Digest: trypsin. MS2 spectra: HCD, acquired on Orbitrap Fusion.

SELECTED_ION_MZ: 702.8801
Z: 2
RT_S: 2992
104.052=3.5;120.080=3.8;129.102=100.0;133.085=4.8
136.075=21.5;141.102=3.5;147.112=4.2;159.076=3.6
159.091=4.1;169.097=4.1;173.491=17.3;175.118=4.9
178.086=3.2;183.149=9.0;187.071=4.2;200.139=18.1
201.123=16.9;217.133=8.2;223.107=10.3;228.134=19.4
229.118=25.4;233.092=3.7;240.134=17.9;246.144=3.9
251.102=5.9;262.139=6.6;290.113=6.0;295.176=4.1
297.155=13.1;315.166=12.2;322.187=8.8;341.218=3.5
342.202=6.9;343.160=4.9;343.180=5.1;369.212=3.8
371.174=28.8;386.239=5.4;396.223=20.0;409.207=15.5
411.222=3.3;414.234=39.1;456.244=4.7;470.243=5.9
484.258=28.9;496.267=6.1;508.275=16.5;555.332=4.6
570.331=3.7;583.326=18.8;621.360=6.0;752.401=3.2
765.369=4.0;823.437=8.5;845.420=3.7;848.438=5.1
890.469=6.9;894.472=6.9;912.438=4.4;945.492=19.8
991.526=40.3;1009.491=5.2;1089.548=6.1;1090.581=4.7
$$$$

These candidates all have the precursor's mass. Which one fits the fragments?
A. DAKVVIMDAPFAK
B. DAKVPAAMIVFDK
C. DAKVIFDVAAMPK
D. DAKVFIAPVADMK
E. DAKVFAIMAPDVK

Option B. The matched b and y ions number 7 for A, 13 for B, 7 for C, 7 for D and 7 for E.

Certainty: high, 99%
Ion assignments:
104.052  immonium M
120.080  immonium F
129.102  y1-H2O+
147.112  y1+
159.076  a2+
187.071  b2+
240.134  int PAA
262.139  y2+
297.155  b3-H2O+
315.166  b3+
371.174  int PAAM
386.239  a4+
396.223  b4-H2O+
409.207  y3+
414.234  b4+
484.258  int PAAMI
496.267  y9++
508.275  y4+
583.326  int PAAMIV
621.360  y5+
752.401  y6+
823.437  y7+
894.472  y8+
991.526  y9+